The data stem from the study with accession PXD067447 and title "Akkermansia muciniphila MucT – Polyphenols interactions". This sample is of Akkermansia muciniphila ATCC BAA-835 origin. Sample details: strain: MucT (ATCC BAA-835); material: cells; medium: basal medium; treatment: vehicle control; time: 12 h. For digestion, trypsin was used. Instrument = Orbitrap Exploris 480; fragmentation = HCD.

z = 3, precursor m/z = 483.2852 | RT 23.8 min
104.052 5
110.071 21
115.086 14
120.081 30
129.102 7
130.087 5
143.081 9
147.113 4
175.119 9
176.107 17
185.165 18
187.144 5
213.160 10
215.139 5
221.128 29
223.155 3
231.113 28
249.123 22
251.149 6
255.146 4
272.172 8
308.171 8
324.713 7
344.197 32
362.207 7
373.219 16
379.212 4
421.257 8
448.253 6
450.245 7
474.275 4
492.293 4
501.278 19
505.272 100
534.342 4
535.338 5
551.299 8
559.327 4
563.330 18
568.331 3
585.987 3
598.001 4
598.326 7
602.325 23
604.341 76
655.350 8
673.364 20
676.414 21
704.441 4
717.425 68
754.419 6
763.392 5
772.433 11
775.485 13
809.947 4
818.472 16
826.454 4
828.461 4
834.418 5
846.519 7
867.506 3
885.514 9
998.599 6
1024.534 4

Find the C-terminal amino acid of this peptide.
R (arginine).

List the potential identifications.
AAGIHLIVATQTPR
Match probability: 99%
Next best: none in contention

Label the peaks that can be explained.
110.071  imm H
115.086  a2
143.081  b2
175.119  y1
255.146  y2-NH3
272.172  y2
308.171  GIH internal
373.219  y3
379.212  AGIH internal
421.257  GIHL internal
450.245  b5
501.278  y4
535.338  a6
559.327  y10-H2O++
563.330  b6
568.331  y10++
602.325  y5
655.350  y6-H2O
673.364  y6
676.414  b7
754.419  y7-H2O
772.433  y7
775.485  b8
846.519  b9
867.506  y8-H2O
885.514  y8
998.599  y9
Further peaks fit a co-eluting peptide: FTLVGATTR, 2+, precursor 483.27. Ions: b2 249.123, b3 362.207, y4 448.253, y5 505.272, y6 604.341, y7 717.425, y8 818.472